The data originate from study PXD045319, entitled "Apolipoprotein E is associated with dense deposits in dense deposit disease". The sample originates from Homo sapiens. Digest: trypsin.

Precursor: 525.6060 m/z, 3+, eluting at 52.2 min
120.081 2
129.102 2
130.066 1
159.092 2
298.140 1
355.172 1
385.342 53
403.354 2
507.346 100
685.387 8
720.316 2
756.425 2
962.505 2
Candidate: MYAPAWVAPEALQK
How sure: 60%
Lower-ranked matches: none in contention
Labelled peaks: 129.102 is y1-H2O, 159.092 is immonium W, 685.387 is y6, 720.316 is b6, 756.425 is y7